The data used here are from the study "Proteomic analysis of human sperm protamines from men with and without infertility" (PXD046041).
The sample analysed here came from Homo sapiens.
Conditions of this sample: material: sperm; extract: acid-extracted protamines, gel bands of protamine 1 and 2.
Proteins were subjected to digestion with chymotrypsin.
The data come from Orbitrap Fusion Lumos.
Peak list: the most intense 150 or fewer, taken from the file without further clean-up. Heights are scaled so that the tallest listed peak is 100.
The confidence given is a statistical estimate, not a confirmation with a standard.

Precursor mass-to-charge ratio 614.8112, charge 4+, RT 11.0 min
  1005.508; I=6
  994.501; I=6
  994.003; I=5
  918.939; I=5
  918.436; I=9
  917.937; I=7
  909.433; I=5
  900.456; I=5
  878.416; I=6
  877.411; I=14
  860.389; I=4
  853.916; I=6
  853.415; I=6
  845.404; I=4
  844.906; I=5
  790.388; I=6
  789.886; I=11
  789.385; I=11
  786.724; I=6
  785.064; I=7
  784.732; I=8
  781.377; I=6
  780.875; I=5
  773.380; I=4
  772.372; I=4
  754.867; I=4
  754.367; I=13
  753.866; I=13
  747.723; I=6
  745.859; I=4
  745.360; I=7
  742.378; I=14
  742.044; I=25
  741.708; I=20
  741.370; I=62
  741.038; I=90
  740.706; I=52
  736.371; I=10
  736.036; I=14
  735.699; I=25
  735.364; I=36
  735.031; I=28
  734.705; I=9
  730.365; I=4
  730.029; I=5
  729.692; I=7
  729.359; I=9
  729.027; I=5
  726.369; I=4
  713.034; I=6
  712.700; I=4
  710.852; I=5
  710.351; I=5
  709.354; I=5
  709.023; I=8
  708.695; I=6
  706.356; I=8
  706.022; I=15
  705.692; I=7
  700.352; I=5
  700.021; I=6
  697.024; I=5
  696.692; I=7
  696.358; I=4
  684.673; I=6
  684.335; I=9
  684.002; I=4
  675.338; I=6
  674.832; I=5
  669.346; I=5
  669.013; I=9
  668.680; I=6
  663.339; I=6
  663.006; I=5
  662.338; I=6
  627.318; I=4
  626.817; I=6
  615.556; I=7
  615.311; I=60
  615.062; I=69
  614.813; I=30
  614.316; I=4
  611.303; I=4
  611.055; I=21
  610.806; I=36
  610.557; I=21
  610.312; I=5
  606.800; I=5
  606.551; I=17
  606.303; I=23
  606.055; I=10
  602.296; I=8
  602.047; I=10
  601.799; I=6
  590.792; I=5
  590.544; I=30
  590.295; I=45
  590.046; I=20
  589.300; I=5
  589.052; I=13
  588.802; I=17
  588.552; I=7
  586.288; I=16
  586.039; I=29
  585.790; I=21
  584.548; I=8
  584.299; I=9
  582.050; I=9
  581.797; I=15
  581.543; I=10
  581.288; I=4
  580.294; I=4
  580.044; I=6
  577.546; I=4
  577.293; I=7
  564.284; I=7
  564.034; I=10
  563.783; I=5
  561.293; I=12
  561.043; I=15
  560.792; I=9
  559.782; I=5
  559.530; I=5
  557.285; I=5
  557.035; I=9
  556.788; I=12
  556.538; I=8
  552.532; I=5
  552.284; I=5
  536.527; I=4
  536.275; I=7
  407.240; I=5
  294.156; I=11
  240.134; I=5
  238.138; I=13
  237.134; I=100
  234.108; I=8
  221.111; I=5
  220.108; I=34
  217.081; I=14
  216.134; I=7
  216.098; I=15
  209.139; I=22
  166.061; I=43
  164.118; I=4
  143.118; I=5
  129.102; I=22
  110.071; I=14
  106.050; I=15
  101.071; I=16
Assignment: VHGLSKEQASASGAQKGRTQGGSQS
Match confidence: confident
Modifications: none
Calculated mass: 2455.2164 Da
Error: -0.3 ppm
Share of listed intensity explained: 54%
Backbone bonds with an ion: 17 of 24
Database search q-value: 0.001
Organism: Homo sapiens
Specificity: one end was not made by the enzyme
Order not fixed by the main ion series: S5-K6, S12-G13, G17-G22
Assigned peaks:
101.07,imm(Q)
106.05,y1
110.07,imm(H)
209.14,a2
216.10,y2-H2O
217.08,y2-NH3
234.11,y2
237.13,b2
238.14,b2 M+1
294.16,b3
407.24,b4
590.05,y24^4
590.30,y24^4 M+1
590.54,y24^4 M+2
590.79,y24^4 M+3
610.31,p-H2O^4
610.56,p-NH3^4
610.81,p-NH3^4 M+1
611.06,p-NH3^4 M+2
611.30,p-NH3^4 M+3
614.81,p^4
615.06,p^4 M+1
615.31,p^4 M+2
626.82,b13^2
627.32,b13^2 M+1
662.34,b14^2
674.83,y14^2
675.34,y14^2 M+1
684.00,y21^3
684.34,y21^3 M+1
684.67,y21^3 M+2
710.35,y15^2
710.85,y15^2 M+1
712.70,b22^3
713.03,b22^3 M+1
726.37,b15^2
740.71,y23^3
741.04,y23^3 M+1
741.37,y23^3 M+2
741.71,y23^3 M+3
745.36,y16-NH3^2
745.86,y16-NH3^2 M+1
753.87,y16^2
754.37,y16^2 M+1
754.87,y16^2 M+2
780.88,y17-NH3^2
781.38,y17-NH3^2 M+1
789.39,y17^2
789.89,y17^2 M+1
790.39,y17^2 M+2
844.91,y18-NH3^2
845.40,y18-NH3^2 M+1
853.42,y18^2
853.92,y18^2 M+1
860.39,y9-NH3
877.41,y9
878.42,y9 M+1
917.94,y19^2
918.44,y19^2 M+1
918.94,y19^2 M+2
1005.51,y10